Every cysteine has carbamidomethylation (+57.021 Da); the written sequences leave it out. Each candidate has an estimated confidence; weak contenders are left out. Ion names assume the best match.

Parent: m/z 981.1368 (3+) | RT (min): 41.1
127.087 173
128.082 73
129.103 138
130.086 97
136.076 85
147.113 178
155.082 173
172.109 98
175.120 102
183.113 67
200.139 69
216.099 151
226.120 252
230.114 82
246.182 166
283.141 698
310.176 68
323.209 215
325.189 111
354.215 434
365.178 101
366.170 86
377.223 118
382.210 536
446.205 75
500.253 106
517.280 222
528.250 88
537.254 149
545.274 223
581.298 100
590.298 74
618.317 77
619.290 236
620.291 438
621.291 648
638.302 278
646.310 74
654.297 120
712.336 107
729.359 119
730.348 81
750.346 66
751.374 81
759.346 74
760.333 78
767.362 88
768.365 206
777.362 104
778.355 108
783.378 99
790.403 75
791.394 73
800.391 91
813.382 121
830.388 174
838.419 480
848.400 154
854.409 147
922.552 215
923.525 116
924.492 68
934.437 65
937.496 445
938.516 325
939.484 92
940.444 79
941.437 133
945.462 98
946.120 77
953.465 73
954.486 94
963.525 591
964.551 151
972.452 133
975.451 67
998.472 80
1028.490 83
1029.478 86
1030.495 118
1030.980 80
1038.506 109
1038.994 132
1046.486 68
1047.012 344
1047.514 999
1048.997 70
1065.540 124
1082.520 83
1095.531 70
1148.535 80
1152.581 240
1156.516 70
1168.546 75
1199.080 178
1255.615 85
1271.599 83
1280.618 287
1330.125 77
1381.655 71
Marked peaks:
* 283.14 = b_3
* 382.21 = b_4
* 838.42 = y_7
* 937.50 = y_8
* 620.29 = y_5-H2O
* 354.22 = a_4
* 638.30 = y_5
* 226.12 = PQ internal
* 1152.58 = y_10
* 545.27 = b_5
* 517.28 = a_5
* 323.21 = PPK internal
* 147.11 = y_1
* 830.39 = b_8-H2O
* 127.09 = a_2
* 155.08 = b_2
* 246.18 = y_2
* 848.40 = b_8
* 216.10 = SQ internal
* 537.25 = y_4
* 129.10 = y_1-H2O
* 941.44 = y_16-H2O²⁺
* 1038.99 = y_18-NH3²⁺
* 1065.54 = y_9
* 377.22 = y_3
* 325.19 = PQV internal
* 1038.51 = y_18-H2O²⁺
* 712.34 = PPKEEM internal
* 777.36 = b_7
* 581.30 = PPKEE internal
* 945.46 = b_9
* 130.09 = y_1-NH3
* 528.25 = b_5-NH3
* 136.08 = imm(Y)
* 1271.60 = y_22-H2O²⁺
* 1148.54 = y_20²⁺
* 760.33 = b_7-NH3
* 1330.13 = y_23²⁺
* 759.35 = b_7-H2O
* 975.45 = parent-NH3³⁺
Sequence: GPQVYTMAPPKEEMTQ[Deamidated]SQVSITCMVK
Est. probability: 60%
Other candidates: GPQVYTMAPPKEEMTQSQVSITCMVK picked at isotope +1 (prob. 15%); something else (prob. 25%)
Neutral mass: 2940.389 Da

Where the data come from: Sample origin: Homo sapiens. The peptides result from digestion with trypsin. The spectra come from Q Exactive, and fragmentation was by HCD.